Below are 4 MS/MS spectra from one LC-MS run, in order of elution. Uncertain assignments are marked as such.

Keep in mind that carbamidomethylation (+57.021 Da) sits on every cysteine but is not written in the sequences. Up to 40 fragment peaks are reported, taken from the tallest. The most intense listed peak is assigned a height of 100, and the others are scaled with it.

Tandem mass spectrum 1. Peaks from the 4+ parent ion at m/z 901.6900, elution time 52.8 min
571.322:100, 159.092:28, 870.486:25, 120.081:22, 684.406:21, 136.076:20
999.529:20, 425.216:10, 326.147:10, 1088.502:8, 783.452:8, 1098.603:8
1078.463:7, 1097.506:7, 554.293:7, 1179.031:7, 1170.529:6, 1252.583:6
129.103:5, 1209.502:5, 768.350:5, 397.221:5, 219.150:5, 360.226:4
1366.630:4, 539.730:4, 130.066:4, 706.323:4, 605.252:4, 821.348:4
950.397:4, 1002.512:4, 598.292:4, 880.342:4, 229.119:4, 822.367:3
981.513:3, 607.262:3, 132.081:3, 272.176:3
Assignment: [+42.0106]-MSMKEVDEQM[+15.9949]LAIQSKNSSYFVEWIPNNVK, very weak; else [+42.0106]-MSM[+15.9949]KEVDEQMLAIQSKNSSYFVEWIPNNVK, very weak; else [+42.0106]-M[+15.9949]SMKEVDEQMLAIQSKNSSYFVEWIPNNVK, very weak
Fragment assignments (top candidate):
m/z 360.226: y3
m/z 571.322: y5
m/z 684.406: y6
m/z 870.486: y7
m/z 999.529: y8
m/z 1098.603: y9
m/z 129.103: y1-H2O
m/z 554.293: y5-NH3
m/z 981.513: y8-H2O
m/z 229.119: internal EV
m/z 326.147: internal PNN
m/z 425.216: internal PNNV
m/z 120.081: imm. F
m/z 136.076: imm. Y
m/z 159.092: imm. W

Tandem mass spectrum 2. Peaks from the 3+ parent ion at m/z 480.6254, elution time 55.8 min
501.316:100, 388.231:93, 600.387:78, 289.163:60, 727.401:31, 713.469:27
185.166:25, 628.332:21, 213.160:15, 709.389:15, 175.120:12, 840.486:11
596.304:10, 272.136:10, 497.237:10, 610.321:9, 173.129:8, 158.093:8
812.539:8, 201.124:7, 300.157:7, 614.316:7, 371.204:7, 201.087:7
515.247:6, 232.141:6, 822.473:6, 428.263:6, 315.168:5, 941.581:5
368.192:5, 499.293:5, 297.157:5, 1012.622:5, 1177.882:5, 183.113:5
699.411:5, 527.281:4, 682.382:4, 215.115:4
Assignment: LSAGVAEVIVLVGGR, very strong
Fragment assignments:
m/z 175.120: y1
m/z 232.141: y2
m/z 289.163: y3
m/z 388.231: y4
m/z 501.316: y5
m/z 600.387: y6
m/z 713.469: y7
m/z 812.539: y8
m/z 941.581: y9
m/z 1012.622: y10
m/z 201.124: b2
m/z 499.293: b6
m/z 628.332: b7
m/z 727.401: b8
m/z 840.486: b9
m/z 158.093: y1-NH3
m/z 215.115: y2-NH3
m/z 272.136: y3-NH3
m/z 371.204: y4-NH3
m/z 183.113: b2-H2O
m/z 610.321: b7-H2O
m/z 709.389: b8-H2O
m/z 822.473: b9-H2O
m/z 173.129: a2
m/z 185.166: internal VI-CO
m/z 201.087: internal AE
m/z 213.160: internal VI
m/z 300.157: internal VAE
m/z 315.168: internal SAGV

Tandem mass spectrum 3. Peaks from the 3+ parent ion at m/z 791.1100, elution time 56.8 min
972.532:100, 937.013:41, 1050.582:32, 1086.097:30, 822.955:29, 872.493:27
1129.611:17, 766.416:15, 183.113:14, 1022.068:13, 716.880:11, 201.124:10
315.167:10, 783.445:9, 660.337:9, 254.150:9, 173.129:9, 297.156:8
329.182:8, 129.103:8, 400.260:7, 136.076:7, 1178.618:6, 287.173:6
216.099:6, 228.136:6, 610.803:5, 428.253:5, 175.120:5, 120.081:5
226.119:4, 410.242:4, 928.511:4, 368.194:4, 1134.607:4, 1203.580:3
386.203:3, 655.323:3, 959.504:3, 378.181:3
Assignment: LSAGVAEVIVLVGGRQMVGMTQR, very strong
Fragment assignments:
m/z 175.120: y1
m/z 610.803: y11++
m/z 660.337: y12++
m/z 716.880: y13++
m/z 766.416: y14++
m/z 822.955: y15++
m/z 872.493: y16++
m/z 937.013: y17++
m/z 972.532: y18++
m/z 1022.068: y19++
m/z 1050.582: y20++
m/z 1086.097: y21++
m/z 1129.611: y22++
m/z 201.124: b2
m/z 329.182: b4
m/z 428.253: b5
m/z 1203.580: y11-NH3
m/z 183.113: b2-H2O
m/z 254.150: b3-H2O
m/z 410.242: b5-H2O
m/z 173.129: a2
m/z 216.099: internal SAG
m/z 228.136: internal AGV
m/z 315.167: internal SAGV

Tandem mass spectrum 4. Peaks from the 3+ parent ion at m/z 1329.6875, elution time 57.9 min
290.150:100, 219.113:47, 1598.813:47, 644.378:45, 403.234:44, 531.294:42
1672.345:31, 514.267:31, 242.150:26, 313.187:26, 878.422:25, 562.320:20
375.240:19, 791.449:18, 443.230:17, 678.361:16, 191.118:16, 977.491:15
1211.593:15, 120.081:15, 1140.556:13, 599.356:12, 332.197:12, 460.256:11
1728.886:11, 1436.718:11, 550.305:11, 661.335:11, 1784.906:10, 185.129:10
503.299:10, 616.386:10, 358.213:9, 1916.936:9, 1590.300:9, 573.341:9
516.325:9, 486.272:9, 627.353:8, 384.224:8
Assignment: AFALQIFPEVAAQEEILSISKDDFIAYVSNDSLNTK, strong
Fragment assignments:
m/z 562.320: y5
m/z 878.422: y8
m/z 977.491: y9
m/z 1140.556: y10
m/z 1211.593: y11
m/z 1916.936: y17
m/z 1672.345: y30++
m/z 1728.886: y31++
m/z 219.113: b2
m/z 290.150: b3
m/z 403.234: b4
m/z 531.294: b5
m/z 644.378: b6
m/z 791.449: b7
m/z 514.267: b5-NH3
m/z 627.353: b6-NH3
m/z 191.118: a2
m/z 375.240: a4
m/z 503.299: a5
m/z 616.386: a6
m/z 185.129: internal AL
m/z 242.150: internal LQ
m/z 313.187: internal ALQ
m/z 332.197: internal FAL
m/z 358.213: internal IFP
m/z 460.256: internal FALQ
m/z 486.272: internal QIFP
m/z 120.081: imm. F

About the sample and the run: The sample material stems from Homo sapiens. Cleavage enzyme: trypsin. The fragments were produced by HCD.